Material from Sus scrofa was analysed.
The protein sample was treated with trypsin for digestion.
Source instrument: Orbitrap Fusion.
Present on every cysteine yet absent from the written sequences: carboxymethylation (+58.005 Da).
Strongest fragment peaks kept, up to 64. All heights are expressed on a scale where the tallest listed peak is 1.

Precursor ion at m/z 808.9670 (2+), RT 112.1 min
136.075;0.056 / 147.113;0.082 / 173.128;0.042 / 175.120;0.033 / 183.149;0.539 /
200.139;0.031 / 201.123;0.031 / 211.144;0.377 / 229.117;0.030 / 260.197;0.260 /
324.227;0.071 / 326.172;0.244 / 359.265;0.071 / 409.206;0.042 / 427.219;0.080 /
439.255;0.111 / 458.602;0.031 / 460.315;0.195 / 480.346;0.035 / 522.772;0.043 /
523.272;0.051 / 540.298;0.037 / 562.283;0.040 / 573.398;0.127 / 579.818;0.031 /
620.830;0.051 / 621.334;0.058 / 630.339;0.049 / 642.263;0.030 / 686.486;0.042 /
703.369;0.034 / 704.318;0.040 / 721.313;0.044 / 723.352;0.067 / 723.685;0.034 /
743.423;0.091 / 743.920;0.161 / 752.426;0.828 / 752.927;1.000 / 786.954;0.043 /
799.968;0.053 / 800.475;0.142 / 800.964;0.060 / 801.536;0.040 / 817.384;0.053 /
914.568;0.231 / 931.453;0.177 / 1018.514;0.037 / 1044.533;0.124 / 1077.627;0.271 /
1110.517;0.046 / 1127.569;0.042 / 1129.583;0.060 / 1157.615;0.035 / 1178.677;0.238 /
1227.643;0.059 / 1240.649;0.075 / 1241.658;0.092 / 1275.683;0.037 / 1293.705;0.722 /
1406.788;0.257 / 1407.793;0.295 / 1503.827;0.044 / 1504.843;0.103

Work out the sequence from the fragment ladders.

The precursor sits at m/z 808.9670 with charge 2+, so the neutral mass is 1615.919 Da.

Series: y; read from: C-terminus; start: water plus a proton (19.018):
y1 147.113: +128.095 = K
y2 260.197: +113.084 = L/I
y3 359.265: +99.068 = V
y4 460.315: +101.050 = T
y5 573.398: +113.083 = L/I
y6 686.486: +113.088 = L/I
y8 914.568: +228.082 = possibly M + P, or N + N (order not shown)
y9 1077.627: +163.059 = Y
y10 1178.677: +101.050 = T
y11 1293.705: +115.028 = D
y12 1406.788: +113.083 = L/I
y13 1503.827: +97.039 = P
MH+ - last y ion: 113.10 = L/I

b series, read from the N-terminus, beginning at a proton (1.007):
b2 211.144: +210.137 = possibly L/I + P (order not shown)
b3 324.227: +113.083 = L/I
b4 439.255: +115.028 = D
b5 540.298: +101.043 = T
b6 703.369: +163.071 = Y
b8 931.453: +228.084 = possibly M + P, or N + N (order not shown)
b9 1044.533: +113.080 = L/I
b10 1157.615: +113.082 = L/I

Together the steps give LPLDTY(228.084 Da)LLTVLK, with each open stretch written as its mass. Leu and Ile weigh the same, so both are written L.

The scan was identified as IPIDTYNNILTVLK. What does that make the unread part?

NN weighs 228.086, for the gap of 228.084.
Whole peptide: calculated 1615.919 Da, measured 1615.919.

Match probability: 99%
Peaks accounted for:
  136.075 imm(Y)
  147.113 y1+
  173.128 int. TV-CO
  183.149 a2+
  201.123 int. TV
  211.144 b2+
  229.117 int. ID
  260.197 y2+
  324.227 b3+
  326.172 int. PID
  359.265 y3+
  427.219 int. PIDT
  439.255 b4+
  460.315 y4+
  540.298 b5+
  573.398 y5+
  686.486 y6+
  703.369 b6+
  743.423 y13-H2O++
  743.920 y13-NH3++
  752.426 y13++
  752.927 y13++ M+1
  799.968 p-H2O++
  914.568 y8+
  931.453 b8+
  1044.533 b9+
  1077.627 y9+
  1157.615 b10+
  1178.677 y10+
  1240.649 b11-H2O+
  1241.658 b11-H2O+ M+1
  1275.683 y11-H2O+
  1293.705 y11+
  1406.788 y12+
  1407.793 y12+ M+1
  1503.827 y13+